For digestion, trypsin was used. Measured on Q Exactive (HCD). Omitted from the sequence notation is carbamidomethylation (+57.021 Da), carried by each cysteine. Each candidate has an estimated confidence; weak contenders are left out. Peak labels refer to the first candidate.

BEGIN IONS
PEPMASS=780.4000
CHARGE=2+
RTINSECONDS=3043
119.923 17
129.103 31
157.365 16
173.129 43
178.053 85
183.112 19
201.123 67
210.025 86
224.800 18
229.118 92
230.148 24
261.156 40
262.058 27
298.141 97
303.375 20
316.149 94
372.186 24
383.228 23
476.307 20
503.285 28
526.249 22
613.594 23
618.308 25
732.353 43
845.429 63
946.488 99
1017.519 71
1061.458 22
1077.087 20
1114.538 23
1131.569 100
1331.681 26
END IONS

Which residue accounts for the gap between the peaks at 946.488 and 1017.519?
A difference of 71.031 is observed; it matches alanine (A), residue mass 71.037.

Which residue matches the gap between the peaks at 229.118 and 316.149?
Here the gap is 87.031, a match for serine (S) with its residue mass of 87.032.

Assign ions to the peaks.
y2 +NK at 261.156, y4 +LE at 503.285, y5 +D at 618.308, y6 +N at 732.353, y7 +L at 845.429, y8 +T at 946.488, y9 +A at 1017.519, y10 +N at 1131.569, y12 +SL at 1331.681, b2 +ID at 229.118, b3 +S at 316.149, y1-H2O at 129.103, y3-H2O at 372.186, y10-NH3 at 1114.538, b3-H2O at 298.141, b5-NH3 at 526.249, a2 at 201.123

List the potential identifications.
IDSLNATLNDLENK (prob. 0.99)

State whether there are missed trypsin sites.
There are none.

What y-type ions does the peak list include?
y2, y4, y5, y6, y7, y8, y9, y10 and y12.

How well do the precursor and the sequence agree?
Compared with the calculated m/z (780.3992), the error amounts to +1.0 ppm.